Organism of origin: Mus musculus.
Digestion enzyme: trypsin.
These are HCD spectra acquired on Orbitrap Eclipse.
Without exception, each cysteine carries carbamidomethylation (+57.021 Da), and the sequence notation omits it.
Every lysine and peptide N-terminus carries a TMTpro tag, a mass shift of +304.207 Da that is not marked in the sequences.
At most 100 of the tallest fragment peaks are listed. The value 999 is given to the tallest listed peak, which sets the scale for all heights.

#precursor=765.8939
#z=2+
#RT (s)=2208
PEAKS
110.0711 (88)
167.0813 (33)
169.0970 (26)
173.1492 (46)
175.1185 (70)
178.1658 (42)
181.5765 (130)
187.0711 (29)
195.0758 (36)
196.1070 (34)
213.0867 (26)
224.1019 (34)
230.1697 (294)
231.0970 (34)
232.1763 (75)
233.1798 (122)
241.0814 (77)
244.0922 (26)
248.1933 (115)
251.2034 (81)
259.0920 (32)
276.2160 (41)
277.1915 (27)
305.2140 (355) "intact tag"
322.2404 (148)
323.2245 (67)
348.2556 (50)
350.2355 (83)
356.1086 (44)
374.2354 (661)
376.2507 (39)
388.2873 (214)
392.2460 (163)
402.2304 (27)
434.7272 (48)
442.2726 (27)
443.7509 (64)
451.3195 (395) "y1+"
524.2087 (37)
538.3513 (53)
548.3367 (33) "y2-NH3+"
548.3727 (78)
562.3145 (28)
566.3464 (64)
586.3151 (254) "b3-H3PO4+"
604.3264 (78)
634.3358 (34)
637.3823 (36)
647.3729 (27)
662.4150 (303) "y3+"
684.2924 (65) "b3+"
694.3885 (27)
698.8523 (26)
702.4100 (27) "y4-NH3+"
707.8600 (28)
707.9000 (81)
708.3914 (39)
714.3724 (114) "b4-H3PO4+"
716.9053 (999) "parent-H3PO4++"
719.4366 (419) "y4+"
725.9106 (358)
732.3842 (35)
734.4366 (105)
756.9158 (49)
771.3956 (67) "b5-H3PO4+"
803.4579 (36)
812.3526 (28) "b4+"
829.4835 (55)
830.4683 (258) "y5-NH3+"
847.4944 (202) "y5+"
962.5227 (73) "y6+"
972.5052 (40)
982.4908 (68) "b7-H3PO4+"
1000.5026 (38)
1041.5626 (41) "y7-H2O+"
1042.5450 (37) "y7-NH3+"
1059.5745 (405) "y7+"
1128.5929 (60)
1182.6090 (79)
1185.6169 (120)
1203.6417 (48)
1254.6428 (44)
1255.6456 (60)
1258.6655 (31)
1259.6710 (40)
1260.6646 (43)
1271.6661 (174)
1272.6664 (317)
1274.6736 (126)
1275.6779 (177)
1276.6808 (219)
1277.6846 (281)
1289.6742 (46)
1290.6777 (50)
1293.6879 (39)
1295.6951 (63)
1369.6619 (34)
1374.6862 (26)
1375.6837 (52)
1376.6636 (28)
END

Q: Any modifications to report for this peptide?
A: Yes. The peptide carries the following: phosphorylation on S1.

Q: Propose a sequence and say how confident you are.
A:
1) S(+79.97)PDQGPNK [very strong, 99%]

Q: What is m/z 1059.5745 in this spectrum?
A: The peak at m/z 1059.5745 belongs to y7+, i.e. the last 7 residues (PDQGPNK), charge 1+.

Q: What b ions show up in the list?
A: b3 and b4.

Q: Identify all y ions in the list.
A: y1, y3, y4, y5, y6 and y7.